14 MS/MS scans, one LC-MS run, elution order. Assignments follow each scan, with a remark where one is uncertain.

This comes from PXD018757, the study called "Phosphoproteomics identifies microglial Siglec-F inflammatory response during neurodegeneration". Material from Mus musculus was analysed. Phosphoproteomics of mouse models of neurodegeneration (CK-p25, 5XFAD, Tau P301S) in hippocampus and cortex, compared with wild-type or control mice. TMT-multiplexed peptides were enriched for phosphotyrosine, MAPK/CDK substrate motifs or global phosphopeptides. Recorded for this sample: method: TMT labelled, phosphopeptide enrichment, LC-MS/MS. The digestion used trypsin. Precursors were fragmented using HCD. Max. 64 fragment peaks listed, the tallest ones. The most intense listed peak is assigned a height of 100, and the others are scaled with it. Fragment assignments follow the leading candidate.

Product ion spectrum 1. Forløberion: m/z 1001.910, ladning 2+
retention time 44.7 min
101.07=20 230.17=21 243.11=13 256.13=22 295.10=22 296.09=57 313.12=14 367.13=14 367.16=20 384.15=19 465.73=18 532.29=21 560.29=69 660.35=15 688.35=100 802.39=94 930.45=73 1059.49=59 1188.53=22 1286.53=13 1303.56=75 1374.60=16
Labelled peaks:
688.35 → b4
802.39 → b5
1303.56 → b9
930.45 → b6
560.29 → b3
1059.49 → b7
1188.53 → b8
532.29 → a3
230.17 → whole tag
101.07 → immonium Q
1374.60 → b10
660.35 → a4
1286.53 → b9-NH3
243.11 → int QN
Likeliest peptide: (tmt)-SNEQNQEEDAQS(ph)DVT, 98%
Protein match: Synaptic vesicle glycoprotein 2B (Sv2b, Q8BG39)
Order not fixed by the main ion series: S1-E3, Q11-T15

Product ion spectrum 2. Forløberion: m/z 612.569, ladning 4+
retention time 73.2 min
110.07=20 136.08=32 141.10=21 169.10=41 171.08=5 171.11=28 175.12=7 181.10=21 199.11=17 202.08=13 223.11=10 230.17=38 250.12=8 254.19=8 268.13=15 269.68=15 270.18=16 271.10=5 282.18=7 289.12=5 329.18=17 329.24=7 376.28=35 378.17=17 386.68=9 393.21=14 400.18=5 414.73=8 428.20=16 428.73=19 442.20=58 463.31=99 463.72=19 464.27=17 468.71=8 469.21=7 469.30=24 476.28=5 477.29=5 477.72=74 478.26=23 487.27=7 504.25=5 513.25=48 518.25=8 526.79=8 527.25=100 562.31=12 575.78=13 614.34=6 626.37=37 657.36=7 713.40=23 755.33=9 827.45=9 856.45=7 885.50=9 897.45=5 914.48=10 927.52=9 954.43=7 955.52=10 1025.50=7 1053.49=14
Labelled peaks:
527.25 → b7++
463.31 → y2
477.72 → b6++
442.20 → b5++
169.10 → int PA
230.17 → whole tag
626.37 → y3
376.28 → y1
136.08 → immonium Y
171.11 → int AV
713.40 → y4
478.26 → b7-H3PO4++
181.10 → int PT-H2O
141.10 → int PA-CO
428.73 → b6-H3PO4++
329.18 → b4-H3PO4++
199.11 → int PT
378.17 → b4++
393.21 → b5-H3PO4++
1053.49 → b7
575.78 → b8++
202.08 → int SN
562.31 → b9-H3PO4++
955.52 → b7-H3PO4
914.48 → y6
827.45 → y5
755.33 → b4
526.79 → b8-H3PO4++
468.71 → b6-H2O++
518.25 → b7-H2O++
282.18 → int PAI
657.36 → b4-H3PO4
1025.50 → a7
954.43 → b6
856.45 → b6-H3PO4
469.21 → b6-NH3++
897.45 → y6-NH3
289.12 → int SNS
271.10 → int SNS-H2O
400.18 → int PTSN
Likeliest peptide: (tmt)-RS(ph)SDQAVPAIPTSNSYSK(tmt) as its M+1 isotope, 55%; alternatively (tmt)-RSS(ph)DQAVPAIPTSNSYSK(tmt) as its M+1 isotope, 40%
Same sequence; the site is what is uncertain.
Protein match: Serine/threonine-protein kinase MARK2 (Mark2, Q05512)

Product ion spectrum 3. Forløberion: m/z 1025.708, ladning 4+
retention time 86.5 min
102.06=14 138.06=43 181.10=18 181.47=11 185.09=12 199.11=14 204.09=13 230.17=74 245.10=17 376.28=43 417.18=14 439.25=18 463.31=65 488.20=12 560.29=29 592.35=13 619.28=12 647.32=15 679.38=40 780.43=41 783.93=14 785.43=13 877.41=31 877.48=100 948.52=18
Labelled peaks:
877.48 → y6
230.17 → whole tag
463.31 → y2
376.28 → y1
780.43 → y5
679.38 → y4
877.41 → b6
560.29 → b3
439.25 → y6++
948.52 → y7
181.10 → int PT-H2O
245.10 → int PM(ox)
647.32 → b4
199.11 → int PT
102.06 → immonium E
592.35 → y3
488.20 → int PSSTD
185.09 → int PS
Likeliest peptide: (tmt)-TNDSTEQNVSDGT(ph)PM(ox)PDSYPTTPSSTDAPTSESK(tmt) as its M+1 isotope, 25%; alternatively (tmt)-TNDSTEQNVSDGTPM(ox)PDSYPTT(ph)PSSTDAPTSESK(tmt) as its M+1 isotope, 20%; alternatively (tmt)-TNDSTEQNVS(ph)DGTPM(ox)PDSYPTTPSSTDAPTSESK(tmt) as its M+1 isotope, 10%; alternatively (tmt)-TNDSTEQNVSDGTPM(ox)PDS(ph)YPTTPSSTDAPTSESK(tmt) as its M+1 isotope, 5%
Same sequence; the site is what is uncertain.

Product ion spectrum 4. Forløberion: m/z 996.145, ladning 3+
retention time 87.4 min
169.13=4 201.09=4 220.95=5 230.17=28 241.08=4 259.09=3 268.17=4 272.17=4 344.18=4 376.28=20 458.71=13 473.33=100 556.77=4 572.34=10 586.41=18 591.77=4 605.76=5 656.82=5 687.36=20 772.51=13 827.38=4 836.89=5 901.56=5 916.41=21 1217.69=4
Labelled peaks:
473.33 → y2
230.17 → whole tag
916.41 → b6-H3PO4
376.28 → y1
687.36 → b4
586.41 → y3
772.51 → y5
458.71 → b6-H3PO4++
572.34 → b3
901.56 → y6
656.82 → b10-H3PO4++
605.76 → b8++
344.18 → b4++
241.08 → int EE-H2O
1217.69 → y10
556.77 → b8-H3PO4++
201.09 → int AE
268.17 → int PVA
259.09 → int EE
Likeliest peptide: (tmt)-RADN(deam)C(cam)S(ph)PVAEEETTGSAESVLPK(tmt), 90%
Protein match: Protein TANC1 (Tanc1, Q0VGY8)
Order not fixed by the main ion series: R1-D3, C5-V8, A9-T13, T14-A17, S19-V20

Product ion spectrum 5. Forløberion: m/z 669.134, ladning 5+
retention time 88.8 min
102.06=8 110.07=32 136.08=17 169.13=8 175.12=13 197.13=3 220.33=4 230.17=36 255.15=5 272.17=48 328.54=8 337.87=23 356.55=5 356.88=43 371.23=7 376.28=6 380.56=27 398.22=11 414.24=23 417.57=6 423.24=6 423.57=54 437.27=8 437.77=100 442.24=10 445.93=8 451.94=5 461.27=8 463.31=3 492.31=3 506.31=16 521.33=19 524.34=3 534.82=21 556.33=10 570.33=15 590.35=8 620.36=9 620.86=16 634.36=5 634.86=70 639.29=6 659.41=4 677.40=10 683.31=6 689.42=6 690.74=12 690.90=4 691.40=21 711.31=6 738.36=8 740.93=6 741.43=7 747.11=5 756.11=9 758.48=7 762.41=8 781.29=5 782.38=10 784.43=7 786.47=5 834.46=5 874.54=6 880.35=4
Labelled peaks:
437.77 → b4++
634.86 → b8++
423.57 → b8+++
272.17 → y2
356.88 → b6+++
230.17 → whole tag
110.07 → immonium H
380.56 → b7+++
337.87 → b5+++
691.40 → b9++
534.82 → b6++
521.33 → int YK(tmt)
136.08 → immonium Y
506.31 → b5++
570.33 → b7++
175.12 → y1
442.24 → y4-H3PO4
461.27 → b9+++
102.06 → immonium E
169.13 → int PV-CO
741.43 → b10++ isotope
740.93 → b10++
874.54 → b4
781.29 → y7-H3PO4
255.15 → y2-NH3
880.35 → y8-H3PO4
197.13 → int PV
Likeliest peptide: (tmt)-AK(tmt)TDHGAEIVYK(tmt)S(ph)PVVS(ph)GDTS(ph)PR, 65%; alternatively (tmt)-AK(tmt)TDHGAEIVY(ph)K(tmt)SPVVS(ph)GDTS(ph)PR, 15%; alternatively (tmt)-AK(tmt)TDHGAEIVYK(tmt)S(ph)PVVS(ph)GDT(ph)SPR, 5%
Same sequence; the site is what is uncertain.
Protein match: Microtubule-associated protein tau (Mapt, P10637)

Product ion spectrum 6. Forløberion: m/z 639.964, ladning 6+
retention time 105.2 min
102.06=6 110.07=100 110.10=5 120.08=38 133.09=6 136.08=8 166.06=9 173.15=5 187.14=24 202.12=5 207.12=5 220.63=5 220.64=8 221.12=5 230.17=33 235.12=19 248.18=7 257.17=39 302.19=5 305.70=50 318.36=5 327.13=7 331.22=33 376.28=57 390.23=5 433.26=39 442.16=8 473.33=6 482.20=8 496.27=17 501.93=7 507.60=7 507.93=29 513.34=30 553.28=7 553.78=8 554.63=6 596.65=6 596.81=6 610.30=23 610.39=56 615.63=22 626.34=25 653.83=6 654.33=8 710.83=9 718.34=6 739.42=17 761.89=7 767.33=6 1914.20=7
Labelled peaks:
110.07 → immonium H
376.28 → y1
610.39 → y3
305.70 → y3++
257.17 → y2++
433.26 → y6++
120.08 → immonium F
230.17 → whole tag
331.22 → b1
513.34 → y2
626.34 → b4-H3PO4
610.30 → b9-H3PO4++
235.12 → int HP
739.42 → b5-H3PO4
654.33 → y10++ isotope
553.78 → b8-H3PO4++ isotope
442.16 → int PNDD
327.13 → int PND
553.28 → b8-H3PO4++
102.06 → immonium E
767.33 → b11-H3PO4++
653.83 → y10++
207.12 → int HP-CO
Likeliest peptide: (tmt)-TPS(ph)ELHNDNFS(ph)LSTIAEGSHPNDDPSAPHK(tmt) as its M+2 isotope, 50%; alternatively (tmt)-TPS(ph)ELHNDNFSLS(ph)TIAEGSHPNDDPSAPHK(tmt) as its M+2 isotope, 15%; alternatively (tmt)-TPS(ph)ELHNDNFSLSTIAEGS(ph)HPNDDPSAPHK(tmt) as its M+2 isotope, 15%; alternatively (tmt)-TPS(ph)ELHNDNFSLST(ph)IAEGSHPNDDPSAPHK(tmt) as its M+2 isotope, 10%
Same sequence; the site is what is uncertain.
Protein match: Isoform 2 of Chondroitin sulfate proteoglycan 5 (Cspg5, Q71M36-2)

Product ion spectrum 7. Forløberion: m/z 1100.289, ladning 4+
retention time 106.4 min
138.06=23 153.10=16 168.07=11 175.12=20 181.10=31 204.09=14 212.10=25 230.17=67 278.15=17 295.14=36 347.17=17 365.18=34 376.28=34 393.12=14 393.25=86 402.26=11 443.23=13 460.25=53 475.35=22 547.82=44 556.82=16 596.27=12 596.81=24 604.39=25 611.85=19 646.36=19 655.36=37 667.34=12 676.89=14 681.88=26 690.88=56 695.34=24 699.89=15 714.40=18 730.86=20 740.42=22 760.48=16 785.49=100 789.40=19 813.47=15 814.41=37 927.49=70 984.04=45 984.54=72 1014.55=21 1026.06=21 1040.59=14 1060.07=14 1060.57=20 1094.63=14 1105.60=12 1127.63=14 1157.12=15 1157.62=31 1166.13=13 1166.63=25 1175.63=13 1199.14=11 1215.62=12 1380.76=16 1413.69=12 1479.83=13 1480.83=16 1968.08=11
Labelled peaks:
785.49 → b3-H3PO4
393.25 → b3-H3PO4++
984.54 → y15++ isotope
927.49 → y8
230.17 → whole tag
690.88 → b9-H3PO4++
460.25 → y4
984.04 → y15++
547.82 → b6-H3PO4++
814.41 → y7
655.36 → b8-H3PO4++
212.10 → int PN
1166.63 → y19-H3PO4++ isotope
695.34 → b8-H2O++
596.81 → b6++
740.42 → b10-H3PO4++
730.86 → b9-H2O++
175.12 → y1
611.85 → b7-H3PO4++
789.40 → b10++
1480.83 → b10-H3PO4 isotope
1380.76 → b9-H3PO4
393.12 → int PNT(ph)
1094.63 → b6-H3PO4
443.23 → y4-NH3
1166.13 → y19-H3PO4++
1479.83 → b10-H3PO4
1413.69 → y12
596.27 → int PPDQSA
Likeliest peptide: (tmt)-EK(tmt)S(ph)PPDQSAVPNT(ph)PPST(ph)PVK(tmt)LEEDLPQEPTSR, 70%; alternatively (tmt)-EK(tmt)S(ph)PPDQSAVPNT(ph)PPS(ph)TPVK(tmt)LEEDLPQEPTSR, 15%
Same sequence; the site is what is uncertain.
Protein match: Alpha-adducin (Add1, Q9QYC0)

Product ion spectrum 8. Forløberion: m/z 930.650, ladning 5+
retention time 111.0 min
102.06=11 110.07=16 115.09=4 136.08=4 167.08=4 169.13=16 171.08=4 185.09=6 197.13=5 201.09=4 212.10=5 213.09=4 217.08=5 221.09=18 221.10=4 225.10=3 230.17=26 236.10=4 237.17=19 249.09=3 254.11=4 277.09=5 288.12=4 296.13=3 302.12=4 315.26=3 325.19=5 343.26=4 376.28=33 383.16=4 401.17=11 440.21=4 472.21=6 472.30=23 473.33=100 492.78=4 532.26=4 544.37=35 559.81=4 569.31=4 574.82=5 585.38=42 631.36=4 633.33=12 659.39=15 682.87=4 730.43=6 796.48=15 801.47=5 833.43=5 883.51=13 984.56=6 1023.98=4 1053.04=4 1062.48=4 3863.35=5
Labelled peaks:
473.33 → y2
585.38 → b3
544.37 → y3
376.28 → y1
230.17 → whole tag
472.30 → b2
237.17 → y2++
110.07 → immonium H
169.13 → int PV-CO
796.48 → b5
659.39 → y4
883.51 → b6
102.06 → immonium E
401.17 → int PSSE
185.09 → int PS
472.21 → int PSSEA
984.56 → b7
730.43 → y5
217.08 → int SE
801.47 → y6
197.13 → int PV
325.19 → int LPN
212.10 → int PN
277.09 → int EM(ox)
440.21 → int PVQN(deam)
343.26 → b1
201.09 → int EA
1053.04 → y18++
167.08 → int PS-H2O
288.12 → int SEA
225.10 → int SH
249.09 → int M(ox)T
315.26 → a1
Likeliest peptide: (tmt)-IELPNSTS(ph)TEVEM(ox)TPSSEASEPVQN(deam)GNLSHNIEAADAPK(tmt), 35%; alternatively (tmt)-IELPNSTSTEVEM(ox)T(ph)PSSEASEPVQNGNLSHNIEAADAPK(tmt) as its M+1 isotope, 15%; alternatively (tmt)-IELPNSTSTEVEM(ox)TPSSEAS(ph)EPVQNGNLSHNIEAADAPK(tmt) as its M+1 isotope, 5%; alternatively (tmt)-IELPNSTSTEVEM(ox)TPSS(ph)EASEPVQNGNLSHNIEAADAPK(tmt) as its M+1 isotope, 5%

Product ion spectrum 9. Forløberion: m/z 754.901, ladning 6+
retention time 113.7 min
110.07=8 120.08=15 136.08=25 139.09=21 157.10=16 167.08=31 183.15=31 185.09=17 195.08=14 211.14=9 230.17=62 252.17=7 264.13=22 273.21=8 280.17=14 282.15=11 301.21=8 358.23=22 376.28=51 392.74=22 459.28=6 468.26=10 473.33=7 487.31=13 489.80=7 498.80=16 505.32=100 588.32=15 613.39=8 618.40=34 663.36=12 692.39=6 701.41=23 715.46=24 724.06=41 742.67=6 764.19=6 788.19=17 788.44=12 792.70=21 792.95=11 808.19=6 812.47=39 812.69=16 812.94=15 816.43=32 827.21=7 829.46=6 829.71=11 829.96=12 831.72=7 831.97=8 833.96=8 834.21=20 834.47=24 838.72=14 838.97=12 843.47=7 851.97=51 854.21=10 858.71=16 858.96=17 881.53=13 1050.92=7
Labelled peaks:
230.17 → whole tag
851.97 → y12++
376.28 → y1
618.40 → y3
715.46 → y4
392.74 → y5-H2O++
358.23 → y4++
301.21 → b1
273.21 → a1
110.07 → immonium H
843.47 → y12-NH3++
Likeliest peptide: (tmt)-APPHSITAIMITDDQQTIVTGSQEGQLC(cam)LWSLSPELK(tmt) as its M+1 isotope, 45%

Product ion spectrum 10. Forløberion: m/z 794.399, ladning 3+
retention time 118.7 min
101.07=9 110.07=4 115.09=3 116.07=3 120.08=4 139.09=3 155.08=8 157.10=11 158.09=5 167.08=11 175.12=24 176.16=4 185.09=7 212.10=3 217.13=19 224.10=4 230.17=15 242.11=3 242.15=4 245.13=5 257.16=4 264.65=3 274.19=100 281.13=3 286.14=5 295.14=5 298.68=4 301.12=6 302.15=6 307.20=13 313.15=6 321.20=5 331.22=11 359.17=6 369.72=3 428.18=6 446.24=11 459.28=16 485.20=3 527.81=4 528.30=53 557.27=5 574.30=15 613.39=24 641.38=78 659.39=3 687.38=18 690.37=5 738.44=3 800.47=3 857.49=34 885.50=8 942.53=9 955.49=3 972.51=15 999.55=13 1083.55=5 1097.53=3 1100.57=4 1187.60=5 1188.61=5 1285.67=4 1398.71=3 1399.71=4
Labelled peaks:
274.19 → y2
641.38 → b4-H3PO4
528.30 → b3-H3PO4
857.49 → y8
175.12 → y1
217.13 → int PF-CO
687.38 → y6
459.28 → b2
972.51 → y9
230.17 → whole tag
574.30 → y5
999.55 → b8-H3PO4
331.22 → b1
157.10 → int PS-CO
446.24 → y4
167.08 → int PS-H2O
101.07 → immonium Q
942.53 → b7-H3PO4
885.50 → b6-H3PO4
155.08 → int GP
185.09 → int PS
301.12 → int QN(deam)G
359.17 → int PFGG
428.18 → int PSQN(deam)
313.15 → int PSQ
302.15 → int PFG
295.14 → int PSQ-H2O
286.14 → int N(deam)GL
1187.60 → y11
1188.61 → y11 isotope
1083.55 → y10-NH3
158.09 → y1-NH3
245.13 → int PF
557.27 → y5-NH3
1399.71 → y14 isotope
257.16 → y2-NH3
1100.57 → y10
120.08 → immonium F
224.10 → int GPS-H2O
242.15 → int LQ
955.49 → y9-NH3
800.47 → y7
242.11 → int GPS
212.10 → int GGP
1398.71 → y14
738.44 → b5-H3PO4
1097.53 → b8
485.20 → int PSQN(deam)G
Likeliest peptide: (tmt)-TQS(ph)LPFGGPSQN(deam)GLLQGDVR, 90%
Protein match: Adhesion G protein-coupled receptor A1 (Adgra1, Q8C4G9)
Order not fixed by the main ion series: S3-F6, G17-D18

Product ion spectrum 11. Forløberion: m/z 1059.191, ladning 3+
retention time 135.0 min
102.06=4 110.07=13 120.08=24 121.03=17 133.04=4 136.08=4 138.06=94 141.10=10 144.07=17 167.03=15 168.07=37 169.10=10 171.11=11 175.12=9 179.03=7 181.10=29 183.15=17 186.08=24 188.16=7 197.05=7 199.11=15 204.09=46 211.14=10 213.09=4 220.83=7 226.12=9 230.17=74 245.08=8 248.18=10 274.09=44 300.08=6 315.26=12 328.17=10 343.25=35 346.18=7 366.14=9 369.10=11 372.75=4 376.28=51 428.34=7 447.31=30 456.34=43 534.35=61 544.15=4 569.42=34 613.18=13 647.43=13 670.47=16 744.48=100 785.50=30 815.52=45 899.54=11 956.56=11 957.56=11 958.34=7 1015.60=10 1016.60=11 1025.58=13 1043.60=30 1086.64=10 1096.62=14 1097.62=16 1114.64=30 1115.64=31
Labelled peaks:
744.48 → y5
230.17 → whole tag
534.35 → y3
376.28 → y1
815.52 → y6
456.34 → b2
343.25 → b1
569.42 → b3
1115.64 → b9 isotope
447.31 → y2
785.50 → b5
1043.60 → b8
1114.64 → b9
120.08 → immonium F
183.15 → int PL-CO
1097.62 → b9-H2O isotope
670.47 → b4
1096.62 → b9-H2O
647.43 → y4
1025.58 → b8-H2O
315.26 → a1
171.11 → int VA
957.56 → b7 isotope
899.54 → b6
1016.60 → a8 isotope
956.56 → b7
1015.60 → a8
1086.64 → a9
169.10 → int AP
141.10 → int AP-CO
211.14 → int PL
245.08 → int DE
428.34 → a2
102.06 → immonium E
133.04 → immonium C(cam)
372.75 → y5++
Likeliest peptide: (tmt)-LILTDNGSAPT(ph)FC(cam)SDDEDVAPLSAK(tmt) as its M+1 isotope, 55%; alternatively (tmt)-LILTDNGSAPTFC(cam)S(ph)DDEDVAPLSAK(tmt) as its M+1 isotope, 45%
Same sequence; the site is what is uncertain.
Protein match: Protein FAM193A (Fam193a, Q8CGI1)

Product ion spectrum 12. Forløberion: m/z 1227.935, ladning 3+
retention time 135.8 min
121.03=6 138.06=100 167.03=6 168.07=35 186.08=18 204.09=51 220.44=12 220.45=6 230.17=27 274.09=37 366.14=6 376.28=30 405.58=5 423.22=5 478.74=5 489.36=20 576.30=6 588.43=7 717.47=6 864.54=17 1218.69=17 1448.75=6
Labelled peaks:
376.28 → y1
230.17 → whole tag
489.36 → y2
864.54 → y5
1218.69 → y8
588.43 → y3
1448.75 → y10
717.47 → y4
576.30 → b3
Likeliest peptide: (tmt)-C(cam)SVTS(ph)VESTVSSGTQTAIQDDPEQFEVIK(tmt) as its M+1 isotope, 25%; alternatively (tmt)-C(cam)SVT(ph)SVESTVSSGTQTAIQDDPEQFEVIK(tmt) as its M+1 isotope, 20%; alternatively (tmt)-C(cam)SVTSVES(ph)TVSSGTQTAIQDDPEQFEVIK(tmt) as its M+1 isotope, 10%; alternatively (tmt)-C(cam)SVTSVESTVSS(ph)GTQTAIQDDPEQFEVIK(tmt) as its M+1 isotope, 5%
Same sequence; the site is what is uncertain.

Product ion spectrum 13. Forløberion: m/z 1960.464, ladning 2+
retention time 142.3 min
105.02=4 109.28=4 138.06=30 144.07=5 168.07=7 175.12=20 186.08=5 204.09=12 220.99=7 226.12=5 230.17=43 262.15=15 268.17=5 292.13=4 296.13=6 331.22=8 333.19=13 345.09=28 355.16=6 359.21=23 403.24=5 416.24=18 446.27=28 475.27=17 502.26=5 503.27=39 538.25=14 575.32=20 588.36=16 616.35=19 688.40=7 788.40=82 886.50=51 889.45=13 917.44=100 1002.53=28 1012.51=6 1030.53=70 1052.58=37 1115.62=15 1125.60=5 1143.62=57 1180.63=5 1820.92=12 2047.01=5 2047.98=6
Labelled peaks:
917.44 → b7
788.40 → b6
1030.53 → b8
1143.62 → b9
886.50 → y8
230.17 → whole tag
503.27 → b3
1052.58 → y10-H3PO4
446.27 → y4
1002.53 → a8
359.21 → b1
575.32 → y5
175.12 → y1
616.35 → b4
416.24 → b2
475.27 → a3
588.36 → a4
262.15 → y2
1115.62 → a9
889.45 → a7
333.19 → y3
1820.92 → y19-H3PO4
331.22 → a1
688.40 → y6
1012.51 → b8-H2O
355.16 → int EPQ
2047.01 → y21-H3PO4
1125.60 → b9-H2O
226.12 → int PQ
1180.63 → y12-H3PO4
268.17 → int PLG
502.26 → int PLGYA
292.13 → int GYA
Likeliest peptide: (tmt)-EGSLGDELLPLGYAEPEPQEGASAGAPS(ph)PTLELASR as its M+2 isotope, 99%
Protein match: BTB/POZ domain-containing protein KCTD12 (Kctd12, Q6WVG3)
Order not fixed by the main ion series: G5-D6, P10-S28, P29-T30

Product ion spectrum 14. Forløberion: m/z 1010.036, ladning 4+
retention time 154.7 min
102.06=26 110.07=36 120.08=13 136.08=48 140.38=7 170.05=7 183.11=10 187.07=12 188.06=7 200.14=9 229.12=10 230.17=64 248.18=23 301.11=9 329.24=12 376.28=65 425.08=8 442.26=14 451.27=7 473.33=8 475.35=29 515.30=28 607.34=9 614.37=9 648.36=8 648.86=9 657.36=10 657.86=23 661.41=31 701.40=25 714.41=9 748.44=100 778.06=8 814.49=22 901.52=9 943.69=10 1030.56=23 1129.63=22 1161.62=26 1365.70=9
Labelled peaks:
748.44 → y5
376.28 → y1
230.17 → whole tag
136.08 → immonium Y
110.07 → immonium H
661.41 → y4
475.35 → y2
515.30 → b3
1161.62 → y9
102.06 → immonium E
701.40 → b5
1030.56 → b8
814.49 → b6
1129.63 → b9
187.07 → int AD
329.24 → b1
229.12 → int EV
614.37 → b4
901.52 → b7
301.11 → int GEN
Likeliest peptide: (tmt)-VADVSISEVTT(ph)LLGNVHSPVVEGYVGENISGEVK(tmt) as its M+1 isotope, 30%; alternatively (tmt)-VADVSISEVTTLLGNVHS(ph)PVVEGYVGENISGEVK(tmt) as its M+1 isotope, 30%; alternatively (tmt)-VADVSISEVT(ph)TLLGNVHSPVVEGYVGENISGEVK(tmt) as its M+1 isotope, 20%
Same sequence; the site is what is uncertain.